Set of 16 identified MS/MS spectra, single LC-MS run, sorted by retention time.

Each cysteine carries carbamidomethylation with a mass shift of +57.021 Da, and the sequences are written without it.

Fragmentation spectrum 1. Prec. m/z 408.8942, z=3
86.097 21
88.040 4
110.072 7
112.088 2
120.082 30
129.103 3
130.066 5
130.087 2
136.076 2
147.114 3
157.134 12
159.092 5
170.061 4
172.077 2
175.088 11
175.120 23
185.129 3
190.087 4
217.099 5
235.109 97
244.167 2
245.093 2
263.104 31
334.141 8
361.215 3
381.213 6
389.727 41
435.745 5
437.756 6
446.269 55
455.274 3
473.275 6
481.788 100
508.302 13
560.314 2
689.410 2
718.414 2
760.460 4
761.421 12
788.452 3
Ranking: {"DFALGGRPHVR": 0.99}
Precursor mass error: +6.9 ppm
Matched intensity: 87%
Cleavages seen: 6 of 10
Residues the ladder does not order: D1-F2, G6-R7, P8-V10
Annotation:
175.120  y1
508.302  y4
361.215  y6++
389.727  y7++
446.269  y8++
481.788  y9++
263.104  b2
334.141  b3
761.421  y7-NH3
381.213  y7-NH3++
437.756  y8-NH3++
473.275  y9-NH3++
245.093  b2-H2O
88.040  a1
235.109  a2
157.134  int AL-CO
185.129  int AL
86.097  imm L/I
110.072  imm H
112.088  imm R-NH3
120.082  imm F

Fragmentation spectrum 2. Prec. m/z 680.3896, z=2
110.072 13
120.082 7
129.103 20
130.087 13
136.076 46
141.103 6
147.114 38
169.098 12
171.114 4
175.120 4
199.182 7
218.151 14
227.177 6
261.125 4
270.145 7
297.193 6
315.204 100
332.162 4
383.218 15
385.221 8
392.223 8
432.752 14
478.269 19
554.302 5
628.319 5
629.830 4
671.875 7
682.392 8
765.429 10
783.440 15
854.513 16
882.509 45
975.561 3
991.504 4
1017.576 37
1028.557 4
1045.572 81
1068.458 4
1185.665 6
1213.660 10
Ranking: {"RVEPTVTVYPAK": 0.99}
Precursor mass error: +6.5 ppm
Matched intensity: 88%
Cleavages seen: 7 of 11
Residues the ladder does not order: R1-E3, P4-V6
Annotation:
147.114  y1
218.151  y2
315.204  y3
478.269  y4
975.561  y9
385.221  b3
682.392  b6
783.440  b7
392.223  b7++
882.509  b8
1045.572  b9
1213.660  b11
129.103  y1-H2O
130.087  y1-NH3
297.193  y3-H2O
1185.665  y11-H2O
765.429  b7-H2O
383.218  b7-H2O++
432.752  b8-H2O++
854.513  a8
1017.576  a9
671.875  prec-NH3++
141.103  int PA-CO
169.098  int PA
261.125  int YP
332.162  int YPA
136.076  imm Y

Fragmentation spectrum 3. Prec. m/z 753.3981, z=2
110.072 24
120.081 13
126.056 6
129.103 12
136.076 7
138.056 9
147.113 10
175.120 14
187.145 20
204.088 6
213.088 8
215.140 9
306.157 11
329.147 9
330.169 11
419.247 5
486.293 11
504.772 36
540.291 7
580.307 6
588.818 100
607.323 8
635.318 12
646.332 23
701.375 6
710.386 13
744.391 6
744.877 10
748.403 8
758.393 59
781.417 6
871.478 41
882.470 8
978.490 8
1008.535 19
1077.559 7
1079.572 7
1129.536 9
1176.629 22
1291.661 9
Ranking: {"TLDPAHLGQNGVQR": 0.99}
Precursor mass error: +4.7 ppm
Matched intensity: 76%
Cleavages seen: 8 of 13
Residues the ladder does not order: T1-L2, Q9-Q13
Annotation:
175.120  y1
701.375  y6
758.393  y7
871.478  y8
1008.535  y9
504.772  y9++
1079.572  y10
540.291  y10++
1176.629  y11
588.818  y11++
1291.661  y12
646.332  y12++
215.140  b2
330.169  b3
635.318  b6
748.403  b7
580.307  y11-NH3++
187.145  a2
607.323  a6
744.391  prec-H2O++
213.088  int DP
306.157  int PAH
110.072  imm H

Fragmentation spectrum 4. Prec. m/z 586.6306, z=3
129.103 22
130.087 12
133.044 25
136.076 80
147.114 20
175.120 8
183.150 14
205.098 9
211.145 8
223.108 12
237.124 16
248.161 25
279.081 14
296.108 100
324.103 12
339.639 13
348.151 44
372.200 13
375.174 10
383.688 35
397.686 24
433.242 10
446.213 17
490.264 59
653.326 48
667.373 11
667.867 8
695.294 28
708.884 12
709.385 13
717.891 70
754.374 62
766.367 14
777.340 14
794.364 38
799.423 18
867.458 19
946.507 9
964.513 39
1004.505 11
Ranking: {"CYTNRVPLTYGGQTK": 0.99}
Precursor mass error: +7.6 ppm
Matched intensity: 90%
Cleavages seen: 12 of 14
Residues the ladder does not order: N4-R5, G12-Q13
Annotation:
147.114  y1
248.161  y2
433.242  y4
490.264  y5
653.326  y6
754.374  y7
867.458  y8
964.513  y9
667.373  y12++
717.891  y13++
799.423  y14++
324.103  b2
695.294  b5
348.151  b5++
794.364  b6
397.686  b6++
446.213  b7++
1004.505  b8
129.103  y1-H2O
130.087  y1-NH3
237.124  y5-NH3++
946.507  y9-H2O
708.884  y13-H2O++
339.639  b5-NH3++
777.340  b6-NH3
133.044  a1
296.108  a2
766.367  a6
183.150  int PL-CO
211.145  int PL
372.200  int TNR
136.076  imm Y
709.385  y13-H2O++ 13C

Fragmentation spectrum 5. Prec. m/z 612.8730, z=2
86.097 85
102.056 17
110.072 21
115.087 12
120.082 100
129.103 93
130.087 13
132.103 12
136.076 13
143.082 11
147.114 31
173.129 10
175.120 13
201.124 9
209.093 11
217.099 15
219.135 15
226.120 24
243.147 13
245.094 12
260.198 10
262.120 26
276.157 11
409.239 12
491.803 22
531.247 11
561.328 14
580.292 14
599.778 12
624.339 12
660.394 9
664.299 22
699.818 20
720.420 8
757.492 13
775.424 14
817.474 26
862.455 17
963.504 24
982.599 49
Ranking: {"KNPQAVLDVLK": 0.90}
Precursor mass error: +6.3 ppm
Matched intensity: 42%
Cleavages seen: 4 of 10
Residues the ladder does not order: K1-N2, P3-Q4, A5-V9
Annotation:
147.114  y1
260.198  y2
757.492  y7
982.599  y9
491.803  y9++
243.147  b2
129.103  y1-H2O
130.087  y1-NH3
226.120  b2-NH3
624.339  int PQAVLD
86.097  imm L/I
Likely co-fragmented peptide: FNTSDVTAIEK/2 at m/z 612.81, with b2 262.120, y2 276.157, y5 561.328, y6 660.394, b6 664.299, y7 775.424, y8 862.455, y9 963.504

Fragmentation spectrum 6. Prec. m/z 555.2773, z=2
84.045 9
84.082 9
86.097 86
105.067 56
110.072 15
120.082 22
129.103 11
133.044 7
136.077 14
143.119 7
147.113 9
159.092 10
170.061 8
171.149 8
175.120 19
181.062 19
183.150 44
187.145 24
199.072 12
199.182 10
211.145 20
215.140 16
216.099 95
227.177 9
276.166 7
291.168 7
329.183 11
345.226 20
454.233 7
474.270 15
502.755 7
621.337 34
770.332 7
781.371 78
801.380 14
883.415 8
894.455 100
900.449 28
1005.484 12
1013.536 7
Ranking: {"SQLCFEGLR": 0.99}
Precursor mass error: +5.9 ppm
Matched intensity: 58%
Cleavages seen: 6 of 8
Residues the ladder does not order: S1-Q2, G7-L8
Annotation:
175.120  y1
345.226  y3
474.270  y4
621.337  y5
781.371  y6
894.455  y7
216.099  b2
329.183  b3
1005.484  y8-NH3
502.755  y8-H2O++
199.072  b2-NH3
84.045  imm E-H2O
86.097  imm L/I
120.082  imm F
133.044  imm C(cam)

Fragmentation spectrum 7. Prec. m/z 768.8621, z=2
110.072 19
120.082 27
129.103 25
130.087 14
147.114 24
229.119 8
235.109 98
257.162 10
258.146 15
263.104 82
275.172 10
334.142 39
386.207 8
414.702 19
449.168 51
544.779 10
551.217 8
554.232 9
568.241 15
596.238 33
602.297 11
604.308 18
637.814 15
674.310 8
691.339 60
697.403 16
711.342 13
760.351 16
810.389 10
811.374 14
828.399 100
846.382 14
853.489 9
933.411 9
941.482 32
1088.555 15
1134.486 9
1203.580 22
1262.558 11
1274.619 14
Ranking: {"DFADFIHSSNQQK": 0.99}
Precursor mass error: +6.0 ppm
Matched intensity: 95%
Cleavages seen: 11 of 12
Residues the ladder does not order: S9-N10
Annotation:
147.114  y1
275.172  y2
604.308  y5
691.339  y6
828.399  y7
414.702  y7++
941.482  y8
1088.555  y9
544.779  y9++
1203.580  y10
602.297  y10++
1274.619  y11
637.814  y11++
711.342  y12++
263.104  b2
334.142  b3
449.168  b4
596.238  b5
846.382  b7
933.411  b8
1134.486  b10
1262.558  b11
129.103  y1-H2O
130.087  y1-NH3
257.162  y2-H2O
258.146  y2-NH3
386.207  y3-NH3
674.310  y6-NH3
810.389  y7-H2O
811.374  y7-NH3
235.109  a2
568.241  a5
760.351  prec-NH3++
110.072  imm H
120.082  imm F

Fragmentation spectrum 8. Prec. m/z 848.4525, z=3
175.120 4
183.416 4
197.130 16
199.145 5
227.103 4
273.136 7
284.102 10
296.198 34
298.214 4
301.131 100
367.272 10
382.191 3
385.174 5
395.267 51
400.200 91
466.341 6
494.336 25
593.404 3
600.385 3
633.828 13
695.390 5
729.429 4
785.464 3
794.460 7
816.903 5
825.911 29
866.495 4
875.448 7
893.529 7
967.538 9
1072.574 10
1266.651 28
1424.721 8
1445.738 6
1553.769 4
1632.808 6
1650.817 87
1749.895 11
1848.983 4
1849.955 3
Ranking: {"YHVPVVVVPEGTPSDTHEQAILR": 0.99}
Precursor mass error: +6.9 ppm
Matched intensity: 92%
Cleavages seen: 13 of 22
Residues the ladder does not order: Y1-H2, P4-V6, G11-T12, P13-D15, Q19-L22
Annotation:
175.120  y1
600.385  y5
729.429  y6
866.495  y7
967.538  y8
1266.651  y11
633.828  y11++
1424.721  y13
1553.769  y14
1650.817  y15
825.911  y15++
1749.895  y16
875.448  y16++
1072.574  y20++
301.131  b2
400.200  b3
695.390  b6
794.460  b7
893.529  b8
1632.808  y15-H2O
816.903  y15-H2O++
382.191  b3-H2O
273.136  a2
197.130  int VP
199.145  int VV
227.103  int PE
296.198  int VPV
298.214  int VVV
385.174  int PEGT
395.267  int VPVV
494.336  int PVVVV

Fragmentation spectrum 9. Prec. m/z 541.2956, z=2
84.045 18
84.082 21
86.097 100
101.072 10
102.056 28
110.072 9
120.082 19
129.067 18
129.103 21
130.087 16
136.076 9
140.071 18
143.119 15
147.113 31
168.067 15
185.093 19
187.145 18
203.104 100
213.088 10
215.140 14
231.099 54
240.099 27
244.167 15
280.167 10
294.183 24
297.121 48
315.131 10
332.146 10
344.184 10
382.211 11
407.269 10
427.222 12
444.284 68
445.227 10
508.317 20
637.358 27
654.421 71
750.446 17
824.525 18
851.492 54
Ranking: {"TETIETLFK": 0.99}
Precursor mass error: +5.9 ppm
Matched intensity: 62%
Cleavages seen: 7 of 8
Residues the ladder does not order: T1-E2
Annotation:
147.113  y1
294.183  y2
407.269  y3
508.317  y4
637.358  y5
750.446  y6
851.492  y7
231.099  b2
332.146  b3
445.227  b4
129.103  y1-H2O
130.087  y1-NH3
213.088  b2-H2O
427.222  b4-H2O
203.104  a2
187.145  int TI-CO
215.140  int TI
344.184  int ETI
84.045  imm E-H2O
84.082  imm K-NH3
86.097  imm L/I
102.056  imm E
120.082  imm F
Likely co-fragmented peptide: EQGLPLPSIK/2 at m/z 541.32, with b3 315.131, y4 444.284, y6 654.421, y8 824.525

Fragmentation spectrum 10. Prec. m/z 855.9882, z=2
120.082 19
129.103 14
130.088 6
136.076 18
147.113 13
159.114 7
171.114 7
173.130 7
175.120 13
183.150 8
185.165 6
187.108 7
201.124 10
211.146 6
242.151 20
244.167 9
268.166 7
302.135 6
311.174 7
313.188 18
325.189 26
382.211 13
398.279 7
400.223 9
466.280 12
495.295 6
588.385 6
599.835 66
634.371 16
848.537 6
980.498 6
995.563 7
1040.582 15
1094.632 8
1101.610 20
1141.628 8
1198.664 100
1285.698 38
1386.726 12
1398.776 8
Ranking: {"AGLALSPPEGALPAPPPR": 0.90}
Precursor mass error: +9.0 ppm
Matched intensity: 60%
Cleavages seen: 8 of 17
Residues the ladder does not order: A1-L3, P8-L12, P13-A14
Annotation:
175.120  y1
466.280  y4
634.371  y6
1101.610  y11
1198.664  y12
599.835  y12++
1285.698  y13
1398.776  y14
242.151  b3
313.188  b4
495.295  b6-H2O
171.114  int GL
173.130  int LS-CO
183.150  int LP-CO
201.124  int LS
211.146  int LP

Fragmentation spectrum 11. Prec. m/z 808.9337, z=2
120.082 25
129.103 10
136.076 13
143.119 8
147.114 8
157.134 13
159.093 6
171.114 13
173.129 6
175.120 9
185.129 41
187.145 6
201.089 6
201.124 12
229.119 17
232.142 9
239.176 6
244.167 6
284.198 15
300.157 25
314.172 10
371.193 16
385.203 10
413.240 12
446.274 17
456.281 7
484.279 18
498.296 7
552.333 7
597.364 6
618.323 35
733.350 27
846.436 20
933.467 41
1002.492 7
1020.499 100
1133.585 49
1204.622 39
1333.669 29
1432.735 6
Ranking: {"LAVEALSSLDGDLTGR": 0.99}
Precursor mass error: +6.9 ppm
Matched intensity: 86%
Cleavages seen: 12 of 15
Residues the ladder does not order: L1-A2, G11-D12, L13-T14
Annotation:
175.120  y1
232.142  y2
446.274  y4
618.323  y6
733.350  y7
846.436  y8
933.467  y9
1020.499  y10
1133.585  y11
1204.622  y12
1333.669  y13
1432.735  y14
185.129  b2
284.198  b3
413.240  b4
484.279  b5
597.364  b6
1002.492  y10-H2O
157.134  a2
456.281  a5
143.119  int AV-CO
171.114  int AV
173.129  int LS-CO
201.089  int EA
201.124  int LS
229.119  int VE
300.157  int AVE
314.172  int EAL
371.193  int AVEA

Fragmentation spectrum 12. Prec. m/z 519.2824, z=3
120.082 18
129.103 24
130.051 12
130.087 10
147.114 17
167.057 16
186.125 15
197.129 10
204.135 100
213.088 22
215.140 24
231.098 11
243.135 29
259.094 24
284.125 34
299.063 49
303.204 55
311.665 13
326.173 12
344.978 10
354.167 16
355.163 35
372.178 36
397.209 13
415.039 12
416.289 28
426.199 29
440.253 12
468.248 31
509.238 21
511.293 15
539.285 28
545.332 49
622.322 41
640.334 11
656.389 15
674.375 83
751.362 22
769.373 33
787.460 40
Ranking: {"LPDAAATELEELVGK": 0.98}
Precursor mass error: +7.2 ppm
Matched intensity: 84%
Cleavages seen: 12 of 14
Residues the ladder does not order: L1-D3
Annotation:
147.114  y1
204.135  y2
303.204  y3
416.289  y4
545.332  y5
674.375  y6
787.460  y7
326.173  b3
397.209  b4
468.248  b5
539.285  b6
640.334  b7
769.373  b8
129.103  y1-H2O
130.087  y1-NH3
186.125  y2-H2O
622.322  b7-H2O
751.362  b8-H2O
440.253  a5
511.293  a6
213.088  int PD
215.140  int EL-CO
231.098  int TE
243.135  int EL
259.094  int EE
284.125  int PDA
354.167  int ELE-H2O
355.163  int PDAA
372.178  int ELE
426.199  int PDAAA

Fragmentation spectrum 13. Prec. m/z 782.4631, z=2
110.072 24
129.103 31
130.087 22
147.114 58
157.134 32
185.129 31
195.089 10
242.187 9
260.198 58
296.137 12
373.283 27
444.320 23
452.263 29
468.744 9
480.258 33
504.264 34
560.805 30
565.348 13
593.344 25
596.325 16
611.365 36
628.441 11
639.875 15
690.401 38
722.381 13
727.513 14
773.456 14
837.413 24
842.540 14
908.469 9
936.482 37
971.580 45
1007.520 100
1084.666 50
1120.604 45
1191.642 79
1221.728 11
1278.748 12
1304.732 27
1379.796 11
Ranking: {"ALTGHLEDVALALLK": 0.99}
Precursor mass error: +5.4 ppm
Matched intensity: 99%
Cleavages seen: 13 of 14
Residues the ladder does not order: A1-L2
Annotation:
147.114  y1
260.198  y2
373.283  y3
444.320  y4
628.441  y6
727.513  y7
842.540  y8
971.580  y9
1084.666  y10
1221.728  y11
611.365  y11++
1278.748  y12
639.875  y12++
1379.796  y13
690.401  y13++
185.129  b2
480.258  b5
593.344  b6
722.381  b7
837.413  b8
936.482  b9
468.744  b9++
1007.520  b10
504.264  b10++
1120.604  b11
560.805  b11++
1191.642  b12
596.325  b12++
1304.732  b13
129.103  y1-H2O
130.087  y1-NH3
242.187  y2-H2O
157.134  a2
452.263  a5
565.348  a6
773.456  prec-H2O++
195.089  int GH
296.137  int TGH
110.072  imm H

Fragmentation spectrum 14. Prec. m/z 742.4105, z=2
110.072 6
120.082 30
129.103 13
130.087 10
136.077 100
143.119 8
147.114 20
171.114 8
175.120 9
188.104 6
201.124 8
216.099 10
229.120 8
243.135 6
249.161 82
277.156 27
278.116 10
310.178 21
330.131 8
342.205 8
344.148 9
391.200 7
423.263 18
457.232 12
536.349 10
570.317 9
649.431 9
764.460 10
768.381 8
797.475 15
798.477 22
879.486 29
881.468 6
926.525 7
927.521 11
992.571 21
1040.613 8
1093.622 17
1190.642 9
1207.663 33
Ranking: {"LYNTLDDLLLYK": 0.99}
Precursor mass error: +6.4 ppm
Matched intensity: 76%
Cleavages seen: 10 of 11
Residues the ladder does not order: L1-Y2
Annotation:
147.114  y1
310.178  y2
423.263  y3
536.349  y4
649.431  y5
764.460  y6
879.486  y7
992.571  y8
1093.622  y9
1207.663  y10
277.156  b2
391.200  b3
129.103  y1-H2O
130.087  y1-NH3
1190.642  y10-NH3
249.161  a2
188.104  int NT-CO
201.124  int LD-CO
216.099  int NT
229.120  int LD
278.116  int YN
342.205  int DLL
344.148  int LDD
457.232  int LDDL
136.077  imm Y

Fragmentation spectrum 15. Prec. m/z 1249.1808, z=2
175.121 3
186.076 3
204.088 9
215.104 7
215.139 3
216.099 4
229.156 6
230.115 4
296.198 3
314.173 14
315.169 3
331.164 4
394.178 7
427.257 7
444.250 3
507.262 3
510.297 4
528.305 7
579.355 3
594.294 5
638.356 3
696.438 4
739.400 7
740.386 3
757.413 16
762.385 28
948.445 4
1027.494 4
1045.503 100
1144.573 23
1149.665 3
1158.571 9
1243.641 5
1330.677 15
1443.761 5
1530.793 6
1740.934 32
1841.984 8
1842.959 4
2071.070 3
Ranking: {"DVVLTQTPLSLSVVPGEPASISCK": 0.90}
Precursor mass error: +13.0 ppm
Matched intensity: 88%
Cleavages seen: 17 of 23
Residues the ladder does not order: D1-V2, P8-L9, G16-E17, P18-A19, S22-K24
Annotation:
394.178  y3
507.262  y4
594.294  y5
762.385  y7
948.445  y9
1045.503  y10
1144.573  y11
1243.641  y12
1330.677  y13
1443.761  y14
1530.793  y15
1740.934  y17
1841.984  y18
2071.070  y20
215.104  b2
314.173  b3
427.257  b4
528.305  b5
757.413  b7
1027.494  y10-H2O
510.297  b5-H2O
638.356  b6-H2O
739.400  b7-H2O
740.386  b7-NH3
1149.665  b11-H2O
215.139  int LT
230.115  int TQ
296.198  int VVP
331.164  int TQT
444.250  int LTQT

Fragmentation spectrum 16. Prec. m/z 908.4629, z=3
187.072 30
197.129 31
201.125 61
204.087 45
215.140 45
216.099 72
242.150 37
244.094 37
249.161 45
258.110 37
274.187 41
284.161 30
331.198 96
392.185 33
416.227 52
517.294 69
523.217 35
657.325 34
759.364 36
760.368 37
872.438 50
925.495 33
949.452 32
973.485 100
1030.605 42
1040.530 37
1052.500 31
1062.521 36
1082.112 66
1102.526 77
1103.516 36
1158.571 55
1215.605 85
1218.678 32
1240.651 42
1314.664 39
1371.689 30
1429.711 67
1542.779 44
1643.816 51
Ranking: {"QGDLGSVFYLTLDVLETDCHVLTK": 0.90}
Precursor mass error: +5.3 ppm
Matched intensity: 33%
Cleavages seen: 9 of 23
Residues the ladder does not order: Q1-V7, F8-L10, D18-K24
Annotation:
872.438  y7
973.485  y8
1102.526  y9
1215.605  y10
1314.664  y11
1429.711  y12
1542.779  y13
1643.816  y14
657.325  b7
949.452  b9-H2O
1062.521  b10-H2O

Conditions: The biological material was derived from Equus caballus. Sample conditions: material: airway mucus from bronchoalveolar lavage fluid; extract: Alcian Blue precipitated mucus pellet, FASP tryptic digest. The proteins underwent trypsin digestion. Measured on Q Exactive HF (HCD).